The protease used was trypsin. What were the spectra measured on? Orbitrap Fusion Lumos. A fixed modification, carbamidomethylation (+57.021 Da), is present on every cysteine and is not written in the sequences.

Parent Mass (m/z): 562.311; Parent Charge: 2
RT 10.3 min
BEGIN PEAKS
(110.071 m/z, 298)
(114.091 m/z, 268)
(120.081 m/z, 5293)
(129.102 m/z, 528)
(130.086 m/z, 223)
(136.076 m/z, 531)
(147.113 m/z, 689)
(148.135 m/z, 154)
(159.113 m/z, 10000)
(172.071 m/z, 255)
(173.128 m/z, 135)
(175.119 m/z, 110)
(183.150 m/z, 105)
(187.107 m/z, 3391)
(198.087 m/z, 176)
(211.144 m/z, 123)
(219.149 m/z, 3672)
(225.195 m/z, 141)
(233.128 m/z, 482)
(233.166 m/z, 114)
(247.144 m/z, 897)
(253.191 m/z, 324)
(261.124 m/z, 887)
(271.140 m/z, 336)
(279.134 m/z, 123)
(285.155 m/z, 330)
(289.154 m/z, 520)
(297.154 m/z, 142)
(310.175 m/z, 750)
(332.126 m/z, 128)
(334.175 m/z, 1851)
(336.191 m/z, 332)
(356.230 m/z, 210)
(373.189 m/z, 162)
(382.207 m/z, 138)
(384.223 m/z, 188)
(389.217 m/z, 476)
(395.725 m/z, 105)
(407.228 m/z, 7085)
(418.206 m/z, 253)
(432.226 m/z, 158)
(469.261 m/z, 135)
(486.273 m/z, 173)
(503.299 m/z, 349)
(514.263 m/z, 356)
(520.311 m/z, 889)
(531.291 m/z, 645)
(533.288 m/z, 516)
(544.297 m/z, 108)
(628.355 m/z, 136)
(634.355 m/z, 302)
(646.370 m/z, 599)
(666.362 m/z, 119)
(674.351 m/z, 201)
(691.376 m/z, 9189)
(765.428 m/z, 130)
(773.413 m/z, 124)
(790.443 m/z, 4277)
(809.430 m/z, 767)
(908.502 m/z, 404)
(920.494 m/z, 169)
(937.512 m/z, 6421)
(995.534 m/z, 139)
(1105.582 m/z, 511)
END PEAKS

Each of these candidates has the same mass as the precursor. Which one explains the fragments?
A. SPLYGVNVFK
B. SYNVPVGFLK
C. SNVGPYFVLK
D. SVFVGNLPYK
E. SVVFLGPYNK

Candidate D. The number of matched b and y ions is 1 for A, 1 for B, 1 for C, 12 for D and 5 for E.

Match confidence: 99%
Assigned peaks: 120.081 -> F immonium | 129.102 -> y1-H2O | 130.086 -> y1-NH3 | 136.076 -> Y immonium | 147.113 -> y1 | 159.113 -> a2 | 172.071 -> int GN | 183.150 -> int LP-CO | 187.107 -> b2 | 211.144 -> int LP | 219.149 -> int VF-CO | 233.128 -> int PY-CO | 247.144 -> int VF | 261.124 -> int PY | 271.140 -> int VGN | 285.155 -> int GNL | 310.175 -> y2 | 334.175 -> b3 | 382.207 -> int GNLP | 384.223 -> int VGNL | 389.217 -> y3-H2O | 395.725 -> y7^2 | 407.228 -> y3 | 418.206 -> int FVGN | 469.261 -> y8^2 | 520.311 -> y4 | 634.355 -> y5 | 674.351 -> y6-NH3 | 691.376 -> y6 | 773.413 -> y7-NH3 | 790.443 -> y7 | 937.512 -> y8